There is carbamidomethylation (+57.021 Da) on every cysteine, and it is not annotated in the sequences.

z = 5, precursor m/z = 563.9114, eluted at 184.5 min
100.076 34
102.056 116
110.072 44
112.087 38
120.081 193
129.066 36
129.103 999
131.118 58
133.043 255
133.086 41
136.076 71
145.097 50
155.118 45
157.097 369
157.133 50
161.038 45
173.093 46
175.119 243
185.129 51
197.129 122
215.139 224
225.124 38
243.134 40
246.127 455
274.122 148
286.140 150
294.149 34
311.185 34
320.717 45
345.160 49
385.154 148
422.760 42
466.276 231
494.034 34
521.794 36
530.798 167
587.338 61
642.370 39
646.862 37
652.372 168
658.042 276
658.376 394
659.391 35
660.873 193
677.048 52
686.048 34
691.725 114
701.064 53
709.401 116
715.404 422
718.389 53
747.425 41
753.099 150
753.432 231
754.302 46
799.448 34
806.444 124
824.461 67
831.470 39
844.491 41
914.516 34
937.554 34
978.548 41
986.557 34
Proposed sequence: GVEICIATPGRLIDFLESGKTNLRR, probability 0.99
Modifications: only the fixed ones | Monoisotopic mass: 2814.5174 Da | Precursor error: +1.1 ppm | Protein: Probable ATP-dependent RNA helicase DDX17 (DDX17, Q92841) | Precursor neutral mass: 2814.521 Da
Fragment matches:
175.119 y1
659.391 y5
422.760 y7(2+)
466.276 y8(2+)
311.185 y8(3+)
530.798 y9(2+)
587.338 y10(2+)
660.873 y11(2+)
718.389 y12(2+)
831.470 y14(2+)
986.557 y17(2+)
658.042 y17(3+)
691.725 y18(3+)
715.404 y19(3+)
753.099 y20(3+)
806.444 y21(3+)
157.097 b2
286.140 b3
642.370 y5-NH3
914.516 y8-NH3
521.794 y9-H2O(2+)
129.103 a2
145.097 int. AT-CO
157.133 int. IA-CO
173.093 int. AT
185.129 int. IA
215.139 int. EI-CO
225.124 int. EI-H2O
243.134 int. EI
246.127 int. IC-CO
274.122 int. IC
345.160 int. CIA
102.056 immonium E
112.087 immonium R-NH3
120.081 immonium F
133.043 immonium C(cam)
658.376 y17(3+) 13C
753.432 y20(3+) 13C

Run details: The sample was prepared from Homo sapiens. Recorded for this sample: material: peripheral blood mononuclear cells; treatment: inflammatory stimulation plus dexamethasone; extract: nuclear proteins; method: Q Exactive LC-MS/MS. For digestion, trypsin was used. The spectra were recorded with HCD fragmentation.